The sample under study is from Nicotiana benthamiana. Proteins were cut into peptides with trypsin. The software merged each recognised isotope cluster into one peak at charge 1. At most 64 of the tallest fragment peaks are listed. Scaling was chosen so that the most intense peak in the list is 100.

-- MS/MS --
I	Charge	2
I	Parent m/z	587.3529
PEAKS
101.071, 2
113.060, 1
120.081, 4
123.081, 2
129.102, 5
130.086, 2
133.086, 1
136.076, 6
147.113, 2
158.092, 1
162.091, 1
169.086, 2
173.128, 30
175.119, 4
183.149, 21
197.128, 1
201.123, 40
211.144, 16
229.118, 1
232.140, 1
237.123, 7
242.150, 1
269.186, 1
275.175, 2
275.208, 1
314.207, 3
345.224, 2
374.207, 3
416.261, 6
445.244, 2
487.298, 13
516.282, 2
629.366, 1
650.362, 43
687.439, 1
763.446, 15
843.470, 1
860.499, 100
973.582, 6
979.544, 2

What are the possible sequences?
SLLPLYAALGR [0.99]

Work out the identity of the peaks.
136.076 -> imm. Y; 158.092 -> y1-NH3; 173.128 -> a2; 175.119 -> y1; 183.149 -> internal LP-CO; 201.123 -> b2; 211.144 -> internal LP; 232.140 -> y2; 242.150 -> internal ALG; 314.207 -> b3; 345.224 -> y3; 374.207 -> internal PLY; 416.261 -> y4; 445.244 -> internal PLYA; 487.298 -> y5; 516.282 -> internal PLYAA; 629.366 -> internal PLYAAL; 650.362 -> y6; 763.446 -> y7; 843.470 -> y8-NH3; 860.499 -> y8; 973.582 -> y9

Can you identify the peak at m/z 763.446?
Peak at m/z 763.446, assigned y7: the last 7 residues (LYAALGR), charge 1+.

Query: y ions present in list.
y1, y2, y3, y4, y5, y6, y7, y8 and y9.

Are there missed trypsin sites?
None.

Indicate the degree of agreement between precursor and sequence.
The deviation from the calculated m/z of 587.3531 is -0.4 ppm.